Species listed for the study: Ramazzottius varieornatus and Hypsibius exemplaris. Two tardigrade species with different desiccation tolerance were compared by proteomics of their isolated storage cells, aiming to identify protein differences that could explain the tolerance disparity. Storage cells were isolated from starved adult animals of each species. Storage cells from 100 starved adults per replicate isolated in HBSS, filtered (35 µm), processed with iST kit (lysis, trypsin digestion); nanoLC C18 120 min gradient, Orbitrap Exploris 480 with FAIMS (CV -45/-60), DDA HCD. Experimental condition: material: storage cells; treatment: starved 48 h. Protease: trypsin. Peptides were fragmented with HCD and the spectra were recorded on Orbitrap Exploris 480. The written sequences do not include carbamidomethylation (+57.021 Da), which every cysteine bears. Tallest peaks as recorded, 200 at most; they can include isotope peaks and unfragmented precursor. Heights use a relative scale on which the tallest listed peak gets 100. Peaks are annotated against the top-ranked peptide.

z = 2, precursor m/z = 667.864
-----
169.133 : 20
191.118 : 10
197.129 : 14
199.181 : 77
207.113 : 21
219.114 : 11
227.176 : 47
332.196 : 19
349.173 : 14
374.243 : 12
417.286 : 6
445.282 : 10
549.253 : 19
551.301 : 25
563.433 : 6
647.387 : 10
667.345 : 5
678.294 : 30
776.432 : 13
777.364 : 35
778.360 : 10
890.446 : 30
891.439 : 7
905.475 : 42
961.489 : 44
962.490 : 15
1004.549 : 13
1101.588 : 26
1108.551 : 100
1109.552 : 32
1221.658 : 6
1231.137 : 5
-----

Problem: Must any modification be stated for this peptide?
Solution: No modifications to list.

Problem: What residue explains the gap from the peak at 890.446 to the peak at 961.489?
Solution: Subtraction gives 71.043, which matches the residue mass of alanine (A) (71.037).

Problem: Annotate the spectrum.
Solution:
349.173  y3 +SDK
549.253  y5 +AE
678.294  y6 +E
777.364  y7 +V
890.446  y8 +L
961.489  y9 +A
1108.551  y10 +F
227.176  b2 +II
374.243  b3 +F
445.282  b4 +A
199.181  a2
417.286  a4
191.118  internal-FA-CO
219.114  internal-FA
332.196  internal-IFA
778.360  y7+i
962.490  y9+i
1109.552  y10+i

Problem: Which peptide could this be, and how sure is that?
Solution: IIFALVEAESDK
Estimated confidence: confident, 99%
Other contenders: -

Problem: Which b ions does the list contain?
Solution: b2, b3 and b4.